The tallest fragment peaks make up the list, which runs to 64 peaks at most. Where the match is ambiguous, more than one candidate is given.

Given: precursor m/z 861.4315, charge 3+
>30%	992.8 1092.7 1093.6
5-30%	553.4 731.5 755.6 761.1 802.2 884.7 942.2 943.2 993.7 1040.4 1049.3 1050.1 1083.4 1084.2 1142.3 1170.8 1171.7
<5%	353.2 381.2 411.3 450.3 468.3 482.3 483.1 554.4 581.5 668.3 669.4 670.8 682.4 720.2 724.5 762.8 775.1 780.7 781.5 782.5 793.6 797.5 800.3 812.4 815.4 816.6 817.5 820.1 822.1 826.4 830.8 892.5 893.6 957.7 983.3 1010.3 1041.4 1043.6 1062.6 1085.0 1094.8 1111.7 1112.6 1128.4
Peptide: ELGVSLTDEEAVEVAC[Carbamidomethyl]VLDAAHVR
Certainty: 0.99
Alternatives: none
Elemental formula: C109H180N30O40S | Theoretical neutral mass: 2581.2694 Da | Mass error: +1.3 ppm | From protein: Succinate dehydrogenase flavoprotein subunit (TCDM_04262, V5BR79) | Residues: 254-277 | Order taken from the database: E1-L2, A11-V14, A15-L18, H22-R24
Fragment annotation:
* 381.2 = b4-H2O
* 411.3 = y3
* 482.3 = y4
* 553.4 = y5
* 554.4 = y5 isotope
* 668.3 = y6
* 755.6 = y14^2
* 815.4 = b8
* 884.7 = y16^2
* 942.2 = y17^2
* 992.8 = y18^2
* 1049.3 = y19^2
* 1083.4 = y20-H2O^2
* 1092.7 = y20^2
* 1111.7 = y10
* 1112.6 = y10 isotope
* 1142.3 = y21^2
* 1170.8 = y22^2

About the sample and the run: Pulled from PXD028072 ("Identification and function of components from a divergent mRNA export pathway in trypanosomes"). Sample from Trypanosoma cruzi Dm28c. Proteins were subjected to digestion with trypsin. Tandem mass spectra were obtained on LTQ Orbitrap XL ETD. Fragment m/z values are accurate only to about 0.5.